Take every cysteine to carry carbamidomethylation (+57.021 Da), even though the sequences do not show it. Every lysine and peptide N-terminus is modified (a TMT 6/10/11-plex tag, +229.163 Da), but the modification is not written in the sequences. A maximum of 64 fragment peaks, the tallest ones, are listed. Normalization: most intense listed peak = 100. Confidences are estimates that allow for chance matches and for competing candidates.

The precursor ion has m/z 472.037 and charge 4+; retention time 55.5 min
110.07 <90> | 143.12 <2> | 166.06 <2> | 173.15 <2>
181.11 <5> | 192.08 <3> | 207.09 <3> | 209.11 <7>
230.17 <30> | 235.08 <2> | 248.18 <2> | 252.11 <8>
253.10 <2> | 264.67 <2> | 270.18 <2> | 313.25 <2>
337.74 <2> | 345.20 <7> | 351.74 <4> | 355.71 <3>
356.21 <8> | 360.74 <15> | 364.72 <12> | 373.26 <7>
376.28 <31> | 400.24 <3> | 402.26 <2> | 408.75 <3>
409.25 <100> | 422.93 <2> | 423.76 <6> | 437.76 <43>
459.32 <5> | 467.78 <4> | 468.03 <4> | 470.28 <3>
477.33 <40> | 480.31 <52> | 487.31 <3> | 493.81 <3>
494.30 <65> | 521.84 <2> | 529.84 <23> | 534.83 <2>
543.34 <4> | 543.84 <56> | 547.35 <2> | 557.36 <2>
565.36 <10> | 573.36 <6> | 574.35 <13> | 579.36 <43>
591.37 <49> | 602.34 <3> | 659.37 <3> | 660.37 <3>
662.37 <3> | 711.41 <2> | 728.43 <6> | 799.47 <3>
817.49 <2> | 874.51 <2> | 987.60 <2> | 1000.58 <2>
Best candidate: DKDGIVAHNTK, very strong, 99%
Mods: only the fixed ones; Chemical formula: C74[13C]12H144N19[15N]3O24; Theoretical neutral mass: 1884.1037 Da; Intensity explained: 79%; Source protein: 4Fe-4S ferredoxin iron-sulfur binding domain protein (Dhaf_3360, B8G2M8); Location: 122-132; Measured neutral mass: 1884.119 Da; Order not fixed by the main ion series: none
Peaks accounted for: b_3++ (409.25); Imm-H (110.07); b_5++ (494.30); b_6++ (543.84); y_3 (591.37); b_4++ (437.76); b_7++ (579.36); y_2 (477.33); y_1 (376.28); tag ion (230.17); y_3-NH3 (574.35); y_4++ (364.72); y_4-NH3++ (356.21); int(HN) (252.11); int(AH) (209.11); b_1 (345.20); y_3-H2O (573.36); y_4 (728.43); int(AH-CO) (181.11); y_2-H2O (459.32); precursor-NH3++++ (467.78); precursor-NH3++++ isotope (468.03); b_2++ (351.74); y_4-H2O++ (355.71); y_5++ (400.24); y_5 (799.47); b_9+++ (470.28); b_5 (987.60); y_4-NH3 (711.41); b_3 (817.49); int(GIV) (270.18); y_8++ (534.83); b_4 (874.51)

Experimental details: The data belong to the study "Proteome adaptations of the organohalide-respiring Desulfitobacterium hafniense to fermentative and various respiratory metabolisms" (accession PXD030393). Taxonomy: Desulfitobacterium hafniense DCB-2. Experimental condition: strain: DCB-2; material: cells; extract: OFF-Gel peptide fraction; fraction: 09. Protein digestion was performed with trypsin. Instrument: Orbitrap Fusion Lumos; fragmentation: HCD.